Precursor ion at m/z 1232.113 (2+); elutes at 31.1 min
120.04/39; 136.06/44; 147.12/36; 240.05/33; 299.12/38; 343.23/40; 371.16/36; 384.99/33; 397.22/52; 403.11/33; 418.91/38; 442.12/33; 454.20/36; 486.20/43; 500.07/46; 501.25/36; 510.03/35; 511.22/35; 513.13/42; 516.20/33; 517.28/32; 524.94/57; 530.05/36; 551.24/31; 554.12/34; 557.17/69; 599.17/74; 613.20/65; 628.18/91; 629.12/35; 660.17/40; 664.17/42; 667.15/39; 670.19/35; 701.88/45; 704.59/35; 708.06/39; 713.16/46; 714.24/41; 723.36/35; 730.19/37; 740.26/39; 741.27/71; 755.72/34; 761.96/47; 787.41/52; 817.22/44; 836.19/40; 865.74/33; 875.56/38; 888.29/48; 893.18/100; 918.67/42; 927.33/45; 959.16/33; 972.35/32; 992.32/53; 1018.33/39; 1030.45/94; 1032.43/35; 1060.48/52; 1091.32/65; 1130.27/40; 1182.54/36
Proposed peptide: AAADLDALFATPSGAVVGAGSSANAMK (confidence 99%)
PTMs: none
Elemental formula: C105H171N29O37S
Cleavages seen: 11 of 26
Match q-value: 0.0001
Protein match: MPN domain-containing protein CG4751 (CG4751, Q9VKJ1)
Species: Drosophila melanogaster
Observed mass: 2462.211 Da
Order taken from the database: A1-L5, A10-T11, P12-A15, A19-M26
Fragment matches:
* 147.12 = y1
* 836.19 = y9
* 893.18 = y10
* 992.32 = y11
* 1091.32 = y12
* 442.12 = b5
* 557.17 = b6
* 628.18 = b7
* 741.27 = b8
* 888.29 = b9
* 1060.48 = b11
* 120.04 = immonium F
* 629.12 = b7 isotope

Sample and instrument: Species in the dataset: Drosophila melanogaster and Homo sapiens. Experimental condition: strain: S2. Digestion was done with trypsin. The peptides were measured on Orbitrap Fusion. Low-resolution MS/MS; allow 0.5 m/z on fragment masses.